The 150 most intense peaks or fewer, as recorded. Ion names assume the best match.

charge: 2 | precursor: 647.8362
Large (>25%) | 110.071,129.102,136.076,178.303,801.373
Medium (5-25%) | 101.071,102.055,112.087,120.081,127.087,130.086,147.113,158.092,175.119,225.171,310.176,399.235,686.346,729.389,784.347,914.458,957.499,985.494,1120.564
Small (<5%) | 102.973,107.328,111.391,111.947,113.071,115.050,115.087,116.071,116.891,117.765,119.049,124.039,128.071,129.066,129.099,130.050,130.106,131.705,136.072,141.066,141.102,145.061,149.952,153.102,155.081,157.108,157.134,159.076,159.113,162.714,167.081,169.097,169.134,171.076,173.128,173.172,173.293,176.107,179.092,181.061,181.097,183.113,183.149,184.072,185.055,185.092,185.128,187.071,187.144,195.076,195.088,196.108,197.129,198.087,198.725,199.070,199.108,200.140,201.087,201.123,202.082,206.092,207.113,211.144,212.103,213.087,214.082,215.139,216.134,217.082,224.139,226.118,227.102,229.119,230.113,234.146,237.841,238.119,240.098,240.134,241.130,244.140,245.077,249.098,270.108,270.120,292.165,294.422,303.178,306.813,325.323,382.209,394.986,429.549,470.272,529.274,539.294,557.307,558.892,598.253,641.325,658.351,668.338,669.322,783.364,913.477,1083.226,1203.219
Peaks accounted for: 147.11 y1; 310.18 y2; 399.24 b3; 470.27 b4; 557.31 b5; 686.35 b6; 801.37 b7; 914.46 b8; 985.49 b9; 129.10 y1-H2O; 130.09 y1-NH3; 292.17 y2-H2O; 382.21 b3-NH3; 539.29 b5-H2O; 668.34 b6-H2O; 669.32 b6-NH3; 783.36 b7-H2O; 784.35 b7-NH3; 658.35 a6; 957.50 a9; 141.07 AS-H2O internal; 157.13 IA-CO internal; 159.08 AS internal; 185.13 IA internal; 199.07 SE-H2O internal; 201.09 EA internal; 201.12 DI-CO internal; 217.08 SE internal; 229.12 DI internal; 245.08 ED internal; 102.06 imm. E; 112.09 imm. R-NH3; 136.08 imm. Y; 130.11 y1-H2O isotope
Ranking:
1. RIEASEDIAYK, 99%
Modified residues: none
Elemental formula: C56H91N15O20
Matched intensity: 53%
Bonds covered: 8 of 10
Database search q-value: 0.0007
Measured neutral mass: 1293.658 Da

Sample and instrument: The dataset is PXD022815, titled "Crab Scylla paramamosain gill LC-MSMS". Organism: Scylla paramamosain. Digestion protease: trypsin. MS2 spectra: HCD, acquired on Orbitrap Fusion Lumos.